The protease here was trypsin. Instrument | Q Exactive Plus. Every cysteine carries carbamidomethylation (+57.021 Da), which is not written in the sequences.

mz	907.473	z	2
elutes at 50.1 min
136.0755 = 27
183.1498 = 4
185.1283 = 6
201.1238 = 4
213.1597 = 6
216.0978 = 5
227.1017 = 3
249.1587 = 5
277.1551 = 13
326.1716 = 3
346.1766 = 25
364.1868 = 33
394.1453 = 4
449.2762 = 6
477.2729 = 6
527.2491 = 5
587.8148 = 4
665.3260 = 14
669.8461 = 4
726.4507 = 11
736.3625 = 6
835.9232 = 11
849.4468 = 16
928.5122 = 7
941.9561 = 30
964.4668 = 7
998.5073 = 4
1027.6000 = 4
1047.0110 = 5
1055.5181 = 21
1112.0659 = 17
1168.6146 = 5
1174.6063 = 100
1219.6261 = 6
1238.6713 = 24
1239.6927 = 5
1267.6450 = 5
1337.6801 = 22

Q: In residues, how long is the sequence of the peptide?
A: The peptide is 15 residues long.

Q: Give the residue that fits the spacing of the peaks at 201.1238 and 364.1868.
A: The residue mass of tyrosine (Y) is 163.0633, which matches the gap of 163.0630.

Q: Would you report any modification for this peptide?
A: No reportable modification.

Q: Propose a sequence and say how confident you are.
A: ISYLYPIDIAPYTER
Estimated confidence: 0.99

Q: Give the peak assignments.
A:
mz,ion
136.0755,immonium Y
185.1283,int IA
201.1238,b(2)
249.1587,int YL-28
277.1551,int YL
326.1716,int PID
346.1766,b(3)-18
364.1868,b(3)
449.2762,a(4)
477.2729,b(4)
527.2491,int SYLY
587.8148,y(10)(2+)
665.3260,y(5)
736.3625,y(6)
849.4468,y(7)
964.4668,y(8)
1174.6063,y(10)
1337.6801,y(11)

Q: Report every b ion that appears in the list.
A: b2, b3 and b4.

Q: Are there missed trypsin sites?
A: No missed sites.

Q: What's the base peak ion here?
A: The signal at m/z 1174.6063 is annotated y(10): the last 10 residues (PIDIAPYTER), charge 1+.

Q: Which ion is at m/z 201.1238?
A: The peak at m/z 201.1238 comes from b(2), that is, the first 2 residues (IS), charge 1+.